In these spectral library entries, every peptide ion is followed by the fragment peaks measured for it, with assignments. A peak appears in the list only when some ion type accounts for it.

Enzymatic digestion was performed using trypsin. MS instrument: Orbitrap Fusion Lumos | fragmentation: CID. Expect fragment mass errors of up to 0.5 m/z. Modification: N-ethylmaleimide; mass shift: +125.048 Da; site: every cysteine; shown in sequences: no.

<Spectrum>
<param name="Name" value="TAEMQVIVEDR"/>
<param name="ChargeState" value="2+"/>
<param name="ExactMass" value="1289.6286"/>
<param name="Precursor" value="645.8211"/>
<x>290.14 302.07 419.16 433.09 518.09 543.11 543.95 559.61 561.03 631.13 636.62 660.06 730.26 755.17 772.98 854.32 858.25 872.22 989.40 1001.29 1116.33 1118.49</x>
<ab>0.128 0.204 0.508 0.141 1.000 0.055 0.056 0.279 0.215 0.847 0.380 0.367 0.626 0.159 0.532 0.134 0.472 0.333 0.360 0.121 0.056 0.255</ab>
<annotation>"y2" "b3" "y3" "b4" "y4" "b5-H2O" "b5-NH3" "y9++" "b5" "y5" "p-H2O++" "b6" "y6" "b7-H2O" "b7" "b8-H2O" "y7" "b8" "y8" "b9" "b10" "y9"</annotation>
</Spectrum>
Chance of being right: 99%

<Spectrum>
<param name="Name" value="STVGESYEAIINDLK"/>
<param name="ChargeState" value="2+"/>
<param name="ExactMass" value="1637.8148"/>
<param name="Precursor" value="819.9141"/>
<x>375.08 489.20 602.15 715.16 724.05 725.64 786.34 810.82 906.15 915.22 924.31 1019.29 1037.31 1078.28 1132.46 1165.56 1351.72</x>
<ab>0.130 0.720 0.890 0.471 0.135 0.619 0.686 0.413 0.195 0.585 0.179 0.410 0.506 0.357 0.220 1.000 0.639</ab>
<annotation>"y3" "y4" "y5" "y6" "b7" "y13++" "y7" "p-H2O++" "b9-H2O" "y8" "b9" "b10-H2O" "b10" "y9" "b11-H2O" "y10" "y12"</annotation>
</Spectrum>
Chance of being right: 99%

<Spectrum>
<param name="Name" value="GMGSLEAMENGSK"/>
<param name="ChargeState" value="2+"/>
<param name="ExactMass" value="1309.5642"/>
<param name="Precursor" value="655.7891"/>
<x>291.20 405.16 428.19 445.96 534.15 552.75 557.10 574.96 628.22 646.72 665.06 736.11 777.15 865.27 906.08 978.27 1122.55</x>
<ab>0.114 0.208 0.153 0.106 0.338 0.142 0.167 0.205 0.172 0.691 0.389 0.935 0.212 1.000 0.144 0.302 0.368</ab>
<annotation>"y3" "y4" "b5-H2O" "b5" "y5" "y11-H2O++" "b6-H2O" "b6" "b7-H2O" "p-H2O++" "y6" "y7" "b8" "y8" "b9" "y9" "y11"</annotation>
</Spectrum>
Chance of being right: 99%